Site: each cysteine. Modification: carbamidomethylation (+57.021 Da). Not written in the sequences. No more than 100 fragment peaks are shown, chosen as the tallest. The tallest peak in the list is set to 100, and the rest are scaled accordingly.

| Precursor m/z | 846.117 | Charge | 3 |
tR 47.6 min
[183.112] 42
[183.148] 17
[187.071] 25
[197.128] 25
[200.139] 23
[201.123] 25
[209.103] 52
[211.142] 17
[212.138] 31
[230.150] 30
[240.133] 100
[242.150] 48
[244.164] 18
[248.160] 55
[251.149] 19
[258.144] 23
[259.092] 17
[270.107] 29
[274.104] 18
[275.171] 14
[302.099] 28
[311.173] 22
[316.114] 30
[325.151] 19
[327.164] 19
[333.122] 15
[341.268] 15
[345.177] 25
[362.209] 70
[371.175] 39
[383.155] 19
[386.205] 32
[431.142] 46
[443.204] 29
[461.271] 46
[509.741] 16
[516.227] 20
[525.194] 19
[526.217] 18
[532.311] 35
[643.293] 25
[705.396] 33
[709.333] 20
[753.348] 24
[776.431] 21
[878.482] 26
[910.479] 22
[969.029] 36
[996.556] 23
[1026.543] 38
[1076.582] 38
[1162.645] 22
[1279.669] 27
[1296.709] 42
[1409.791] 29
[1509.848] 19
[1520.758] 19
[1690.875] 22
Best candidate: GSIQVDGEELVIGRSPGPNVAVNTK, 90%
PTMs: none
Molecular formula: C108H182N32O38
Theoretical neutral mass: 2535.3293 Da
Fragment matches:
| m/z | ion |
|---|---|
| 230.150 | a3 |
| 240.133 | b3-H2O |
| 248.160 | y2 |
| 258.144 | b3 |
| 302.099 | internal-DGE |
| 311.173 | internal-PNV |
| 316.114 | internal-GEE |
| 345.177 | y3-NH3 |
| 362.209 | y3 |
| 386.205 | b4 |
| 431.142 | internal-DGEE |
| 461.271 | y4 |
| 532.311 | y5 |
| 705.396 | y14²⁺ |
| 969.029 | y19²⁺ |
| 996.556 | y10 |
| 1026.543 | y20²⁺ |
| 1279.669 | b13-H2O |
| 1296.709 | y13 |
| 1409.791 | y14 |

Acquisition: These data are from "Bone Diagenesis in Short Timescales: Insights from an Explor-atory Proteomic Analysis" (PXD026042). The sample material stems from Rattus rattus. Conditions of this sample: material: limb bone; extract: acid-insoluble guanidine hydrochloride extract. Proteins were digested with trypsin. These spectra were measured on Q Exactive HF.